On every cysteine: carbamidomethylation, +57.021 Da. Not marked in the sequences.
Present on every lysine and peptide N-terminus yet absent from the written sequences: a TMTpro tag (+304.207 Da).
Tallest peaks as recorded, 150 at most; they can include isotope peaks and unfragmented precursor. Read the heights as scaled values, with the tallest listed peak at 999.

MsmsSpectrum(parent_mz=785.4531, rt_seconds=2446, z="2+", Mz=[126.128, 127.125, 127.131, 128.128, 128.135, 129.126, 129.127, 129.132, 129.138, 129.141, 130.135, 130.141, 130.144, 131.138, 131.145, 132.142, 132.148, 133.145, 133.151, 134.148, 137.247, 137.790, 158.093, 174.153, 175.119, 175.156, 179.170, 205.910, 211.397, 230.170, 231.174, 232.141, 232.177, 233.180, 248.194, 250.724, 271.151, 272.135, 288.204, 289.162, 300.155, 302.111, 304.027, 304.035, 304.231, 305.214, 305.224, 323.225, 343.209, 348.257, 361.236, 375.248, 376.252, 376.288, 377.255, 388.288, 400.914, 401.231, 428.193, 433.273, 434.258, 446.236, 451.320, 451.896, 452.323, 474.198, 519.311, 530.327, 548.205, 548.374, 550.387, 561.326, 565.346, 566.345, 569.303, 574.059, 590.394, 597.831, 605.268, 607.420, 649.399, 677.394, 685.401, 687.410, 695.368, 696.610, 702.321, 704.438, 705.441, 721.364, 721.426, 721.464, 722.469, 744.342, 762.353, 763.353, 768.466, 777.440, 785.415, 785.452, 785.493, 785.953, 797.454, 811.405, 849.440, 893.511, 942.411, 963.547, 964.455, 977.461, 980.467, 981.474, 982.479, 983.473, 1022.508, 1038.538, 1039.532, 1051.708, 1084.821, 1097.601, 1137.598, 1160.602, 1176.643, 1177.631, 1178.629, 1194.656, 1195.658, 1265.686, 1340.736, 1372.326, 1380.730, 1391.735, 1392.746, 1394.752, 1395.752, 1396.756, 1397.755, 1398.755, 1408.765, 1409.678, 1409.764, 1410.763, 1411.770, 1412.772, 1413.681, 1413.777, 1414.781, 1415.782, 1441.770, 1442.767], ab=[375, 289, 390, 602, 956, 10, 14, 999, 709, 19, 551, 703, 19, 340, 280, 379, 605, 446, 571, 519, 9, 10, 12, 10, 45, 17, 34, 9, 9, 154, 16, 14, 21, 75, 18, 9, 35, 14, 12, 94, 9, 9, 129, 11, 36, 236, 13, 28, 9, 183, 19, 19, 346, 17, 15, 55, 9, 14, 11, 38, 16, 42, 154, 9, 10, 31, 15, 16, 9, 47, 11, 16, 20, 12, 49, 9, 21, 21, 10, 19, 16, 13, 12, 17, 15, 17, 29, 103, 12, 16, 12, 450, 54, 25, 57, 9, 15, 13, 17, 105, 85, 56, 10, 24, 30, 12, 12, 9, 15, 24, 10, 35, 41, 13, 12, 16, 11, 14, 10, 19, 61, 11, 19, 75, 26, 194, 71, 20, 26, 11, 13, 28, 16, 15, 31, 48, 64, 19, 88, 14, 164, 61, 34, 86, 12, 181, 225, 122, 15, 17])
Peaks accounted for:
- 129.132: reporter ion
- 128.135: reporter ion
- 129.138: reporter ion
- 130.141: reporter ion
- 132.148: reporter ion
- 128.128: reporter ion
- 133.151: reporter ion
- 130.135: reporter ion
- 134.148: reporter ion
- 721.464: y3
- 133.145: reporter ion
- 127.131: reporter ion
- 132.142: reporter ion
- 126.128: reporter ion
- 376.252: b1
- 131.138: reporter ion
- 127.125: reporter ion
- 131.145: reporter ion
- 305.214: whole tag
- 1194.656: y8
- 348.257: a1
- 451.320: y1
- 785.452: precursor^2
- 704.438: y3-NH3
- 1177.631: y8-NH3
- 1195.658: y8 M+1
- 785.953: precursor^2 M+1
- 722.469: y3 M+1
- 474.198: int(PGFGD)
- 849.440: b6
- 1178.629: y8-NH3 M+1
- 590.394: y2-NH3
- 597.831: y8^2
- 1097.601: y7
- 129.141: reporter ion
- 607.420: y2
- 130.144: reporter ion
- 1176.643: y8-H2O
- 649.399: a4
- 530.327: b3
- 377.255: b1 M+1
- 129.127: reporter ion
- 677.394: b4
- 705.441: y3-NH3 M+1
- 893.511: y5
- 452.323: y1 M+1
- 129.126: reporter ion
Best hit: APGFGDNRK
Probability correct: 99%
Modified residues: only the fixed ones | Monoisotopic mass: 1568.8920 Da | Share of listed intensity explained: 77% | Measured neutral mass: 1568.892 Da

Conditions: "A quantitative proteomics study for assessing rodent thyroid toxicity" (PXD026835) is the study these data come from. The sample is from Rattus norvegicus. Conditions of this sample: strain: Wistar (RjHan:WI), male; material: liver; fraction: 1. Proteins were proteolysed with trypsin. Acquisition details: instrument Q Exactive HF, fragmentation HCD.